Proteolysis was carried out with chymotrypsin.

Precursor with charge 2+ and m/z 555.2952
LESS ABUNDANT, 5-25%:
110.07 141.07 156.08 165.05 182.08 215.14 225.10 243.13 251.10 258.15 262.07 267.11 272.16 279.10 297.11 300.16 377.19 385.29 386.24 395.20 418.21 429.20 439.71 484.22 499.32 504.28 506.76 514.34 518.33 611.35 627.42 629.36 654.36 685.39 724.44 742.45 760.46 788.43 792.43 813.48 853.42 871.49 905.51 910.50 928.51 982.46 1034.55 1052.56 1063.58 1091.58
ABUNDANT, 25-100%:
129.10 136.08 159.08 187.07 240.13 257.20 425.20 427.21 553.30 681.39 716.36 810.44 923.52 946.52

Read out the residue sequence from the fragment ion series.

The precursor sits at m/z 555.2952 with charge 2+, so the neutral mass is 1108.576 Da.

y fragments, read from the C-terminus, starting with one water and one proton (19.018):
y1 182.08: +163.06 = Y
y2 297.11: +115.03 = D
y3 425.20: +128.09 = K
y4 553.30: +128.10 = K
y5 681.39: +128.09 = K
y6 810.44: +129.05 = E
y7 923.52: +113.08 = L/I
y8 1052.56: +129.04 = E
From: last y ion; to: whole peptide (MH+); difference: 57.02 = G

b series, N-terminal residue first, counted from a proton (1.007):
b 187.07: +186.06 = a gap, perhaps W, or A + D, or E + G
b 300.16: +113.09 = L/I
b 429.20: +129.04 = E
b 685.39: +256.19 = maybe K + K
b 813.48: +128.09 = K
b 928.51: +115.03 = D
What is left from the last b ion to MH+ less water: 163.06 = Y

The sequence assigned to this spectrum is GELEKKKDY, and its computed mass is 1108.576 Da. The ladders do not distinguish L from I.

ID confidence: 99%
Fragment assignments: b2 (187.07); y7 (923.52); a2 (159.08); y5 (681.39); internal EK-H2O (240.13); internal KK (257.20); y6 (810.44); y4 (553.30); immonium Y (136.08); y3 (425.20); b8 (928.51); y6-H2O (792.43); b3 (300.16); y1 (182.08); y2 (297.11); b7 (813.48); internal EL (243.13); internal EL-CO (215.14); y8-H2O (1034.55); internal EK (258.15); internal KKK (385.29); b8-H2O (910.50); internal LEKK (499.32); b6 (685.39); b4 (429.20); internal EKKK (514.34); y7-H2O (905.51); a3 (272.16); internal EKK (386.24); y8 (1052.56); y2-H2O (279.10)